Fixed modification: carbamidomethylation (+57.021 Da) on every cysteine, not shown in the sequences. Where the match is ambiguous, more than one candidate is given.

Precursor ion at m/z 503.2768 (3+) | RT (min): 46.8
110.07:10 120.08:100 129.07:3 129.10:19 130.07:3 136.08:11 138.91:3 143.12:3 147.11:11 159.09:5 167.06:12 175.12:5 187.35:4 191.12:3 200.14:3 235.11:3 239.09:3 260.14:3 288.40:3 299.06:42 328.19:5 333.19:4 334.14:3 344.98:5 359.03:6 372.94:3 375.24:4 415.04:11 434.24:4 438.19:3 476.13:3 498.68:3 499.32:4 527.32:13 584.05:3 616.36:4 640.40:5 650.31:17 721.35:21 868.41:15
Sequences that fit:
- AKDVLLFASETWK | firm
Molecular formula: C71H110N16O20 | Theoretical neutral mass: 1506.8082 Da | Precursor error: +0.2 ppm | Share of listed intensity explained: 58% | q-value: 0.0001 | From protein: Rhoptry neck protein RON5 (TGGT1_311470, S7W8Q7) | Organism: Toxoplasma gondii | Precursor neutral mass: 1506.809 Da
Annotation:
110.07 10 unknown
120.08 100 immonium F
129.07 3 unknown
129.10 19 y1-H2O+
130.07 3 unknown
136.08 11 unknown
138.91 3 unknown
143.12 3 unknown
147.11 11 y1+
159.09 5 immonium W
167.06 12 unknown
175.12 5 unknown
187.35 4 unknown
191.12 3 unknown
200.14 3 b2+
235.11 3 unknown
239.09 3 unknown
260.14 3 unknown
288.40 3 unknown
299.06 42 unknown
328.19 5 unknown
333.19 4 y2+
334.14 3 unknown
344.98 5 unknown
359.03 6 unknown
372.94 3 unknown
375.24 4 unknown
415.04 11 unknown
434.24 4 y3+
438.19 3 unknown
476.13 3 unknown
498.68 3 unknown
499.32 4 a5+
527.32 13 b5+
584.05 3 unknown
616.36 4 unknown
640.40 5 b6+
650.31 17 y5+
721.35 21 y6+
868.41 15 y7+

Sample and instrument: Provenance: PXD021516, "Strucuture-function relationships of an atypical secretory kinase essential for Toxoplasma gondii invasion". The sample originates from Toxoplasma gondii GT1. The sample was digested using trypsin. Data were collected on Q Exactive Plus.